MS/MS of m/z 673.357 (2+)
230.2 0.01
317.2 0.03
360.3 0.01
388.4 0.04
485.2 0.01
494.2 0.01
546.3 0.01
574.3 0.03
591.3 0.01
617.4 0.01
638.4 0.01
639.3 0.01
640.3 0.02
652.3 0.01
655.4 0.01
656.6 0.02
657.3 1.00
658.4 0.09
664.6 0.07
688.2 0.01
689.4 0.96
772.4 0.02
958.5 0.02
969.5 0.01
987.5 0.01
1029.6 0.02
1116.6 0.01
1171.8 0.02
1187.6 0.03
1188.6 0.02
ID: [+229.1629]-SAWDPNSIAR
Confidence: 99%
Formula: C56[13C]4H93N16[15N]O18
Monoisotopic mass: 1344.6989 Da
Matched intensity: 89%
Source protein: OST3 / OST6 family (PAPYR_8630, A0ABQ8UDU9)
Protein's organism: Paratrimastix pyriformis
Precursor neutral mass: 1344.699 Da
Identified fragments:
* 317.2 = b1
* 388.4 = b2
* 546.3 = a3
* 574.3 = b3
* 657.3 = y6
* 658.4 = y6 13C
* 664.6 = p-H2O++
* 689.4 = b4
* 958.5 = y8
* 969.5 = b7-H2O
* 987.5 = b7
* 1171.8 = b9

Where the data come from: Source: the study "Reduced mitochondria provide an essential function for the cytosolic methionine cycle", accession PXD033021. The sample was prepared from Paratrimastix pyriformis. Sample conditions: material: cells; tmt channels: differential centrifugation subcellular fractions (LOPIT). Cleaved with trypsin. Data were collected with CID fragmentation on Orbitrap Fusion. Expect fragment mass errors of up to 0.5 m/z.